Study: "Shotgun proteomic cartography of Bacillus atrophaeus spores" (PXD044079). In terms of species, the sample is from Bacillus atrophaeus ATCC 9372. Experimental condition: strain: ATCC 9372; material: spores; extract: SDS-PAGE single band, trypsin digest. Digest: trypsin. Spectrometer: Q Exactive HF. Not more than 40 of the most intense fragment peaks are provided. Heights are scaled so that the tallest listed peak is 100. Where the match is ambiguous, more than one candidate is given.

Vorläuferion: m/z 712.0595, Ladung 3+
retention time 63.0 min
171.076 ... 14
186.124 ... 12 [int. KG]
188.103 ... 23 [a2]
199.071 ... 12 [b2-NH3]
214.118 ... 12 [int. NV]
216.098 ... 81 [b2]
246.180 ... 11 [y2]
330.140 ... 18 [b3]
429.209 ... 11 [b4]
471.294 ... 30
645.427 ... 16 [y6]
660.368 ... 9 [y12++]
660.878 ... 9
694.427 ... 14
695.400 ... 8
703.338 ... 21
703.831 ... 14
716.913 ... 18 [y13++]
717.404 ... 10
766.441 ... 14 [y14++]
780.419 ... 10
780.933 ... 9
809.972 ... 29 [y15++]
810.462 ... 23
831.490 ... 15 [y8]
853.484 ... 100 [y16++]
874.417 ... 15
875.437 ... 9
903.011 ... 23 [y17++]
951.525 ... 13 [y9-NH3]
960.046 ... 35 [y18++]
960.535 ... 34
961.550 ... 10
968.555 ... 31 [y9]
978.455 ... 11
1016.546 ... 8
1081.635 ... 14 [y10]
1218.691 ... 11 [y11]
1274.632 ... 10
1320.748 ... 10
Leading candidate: NTNVSSVITHLHADKGTLVK (confidence 99%)
Elemental formula: C92H156N28O30 | Precursor error: +1.1 ppm | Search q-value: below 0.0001 | From protein: histidine kinase (BATR1942_12335, A0ABM5LZR2) | Residues: 95-114 | Taxon: Bacillus atrophaeus | Stretches of unproven order: N1-T2, A13-D14, K15-L18, V19-K20